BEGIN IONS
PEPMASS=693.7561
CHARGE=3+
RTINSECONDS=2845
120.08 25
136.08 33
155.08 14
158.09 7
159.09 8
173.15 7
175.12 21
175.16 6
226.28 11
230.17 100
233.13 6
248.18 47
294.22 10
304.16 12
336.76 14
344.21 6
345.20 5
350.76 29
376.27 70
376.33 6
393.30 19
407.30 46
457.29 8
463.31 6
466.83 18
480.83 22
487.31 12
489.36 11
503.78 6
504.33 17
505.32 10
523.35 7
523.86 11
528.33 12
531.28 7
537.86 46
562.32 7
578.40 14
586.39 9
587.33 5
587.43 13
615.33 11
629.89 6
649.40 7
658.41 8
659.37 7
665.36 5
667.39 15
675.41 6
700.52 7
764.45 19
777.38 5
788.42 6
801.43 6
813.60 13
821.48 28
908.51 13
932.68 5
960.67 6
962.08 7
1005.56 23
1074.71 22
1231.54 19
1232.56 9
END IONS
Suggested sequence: [+229.1629]-K[+229.1629]LLFNPSGPYQK[+229.1629] (very strong)
Modifications: a TMT 6/10/11-plex tag on the N-terminus, a TMT 6/10/11-plex tag on K1 and a TMT 6/10/11-plex tag on K12
Chemical formula: C90[13C]12H162N19[15N]3O23
Monoisotopic mass: 2078.2497 Da
Error: -1.5 ppm
Share of listed intensity explained: 62%
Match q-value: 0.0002
Organism: Homo sapiens
Neutral mass: 2078.246 Da
Peak assignments: 376.27 -> y1, 504.33 -> y2, 667.39 -> y3, 764.45 -> y4, 821.48 -> y5, 908.51 -> y6, 1005.56 -> y7, 587.43 -> b1, 294.22 -> b1 2+, 700.52 -> b2, 350.76 -> b2 2+, 813.60 -> b3, 407.30 -> b3 2+, 960.67 -> b4, 480.83 -> b4 2+, 1074.71 -> b5, 537.86 -> b5 2+, 586.39 -> b6 2+, 629.89 -> b7 2+, 658.41 -> b8 2+, 487.31 -> y2-NH3, 649.40 -> b8-H2O 2+, 155.08 -> GP internal, 120.08 -> Imm-F, 136.08 -> Imm-Y, 230.17 -> intact tag

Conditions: Source organism: Homo sapiens. Sample conditions: strain: SaOS-2; material: osteosarcoma cells; tmt mix: MST4 overexpression and empty vector control, three replicates each. The digestion used trypsin. The spectra come from Orbitrap Fusion, and fragmentation was by HCD.